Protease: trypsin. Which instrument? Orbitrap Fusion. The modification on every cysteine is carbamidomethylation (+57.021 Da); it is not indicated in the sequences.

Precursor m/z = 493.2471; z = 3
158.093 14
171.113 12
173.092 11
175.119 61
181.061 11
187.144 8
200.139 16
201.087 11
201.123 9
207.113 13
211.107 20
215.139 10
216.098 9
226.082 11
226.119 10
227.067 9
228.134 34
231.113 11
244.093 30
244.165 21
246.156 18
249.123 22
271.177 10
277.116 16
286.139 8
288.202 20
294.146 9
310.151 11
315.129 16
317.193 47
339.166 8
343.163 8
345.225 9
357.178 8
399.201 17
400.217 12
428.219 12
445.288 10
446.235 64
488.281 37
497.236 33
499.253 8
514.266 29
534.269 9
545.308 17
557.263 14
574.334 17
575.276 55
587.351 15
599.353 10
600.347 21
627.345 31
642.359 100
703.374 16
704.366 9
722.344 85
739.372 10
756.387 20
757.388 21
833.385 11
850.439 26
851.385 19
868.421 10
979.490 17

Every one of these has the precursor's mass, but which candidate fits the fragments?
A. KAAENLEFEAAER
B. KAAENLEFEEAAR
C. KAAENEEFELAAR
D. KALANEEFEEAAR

KAAENLEFEEAAR, option B. Compare the matched b and y ions: 11 for A, 13 for B, 7 for C and 10 for D.

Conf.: high
Peaks accounted for:
722.344 y6
446.235 y4
175.119 y1
575.276 y5
317.193 y3
228.134 int(NL)
497.236 b5-NH3
627.345 b6
244.093 int(EN)
514.266 b5
249.123 b5-NH3++
756.387 b7
851.385 y7
246.156 y2
277.116 int(EF)
200.139 b2
315.129 int(AEN)
158.093 y1-NH3
557.263 y5-H2O
400.217 b4
428.219 y4-H2O
226.082 int(EN-H2O)
201.087 int(AE)
173.092 int(AE-CO)
833.385 y7-H2O
271.177 b3
599.353 a6
216.098 int(EN-CO)
339.166 int(ENL-H2O)
357.178 int(ENL)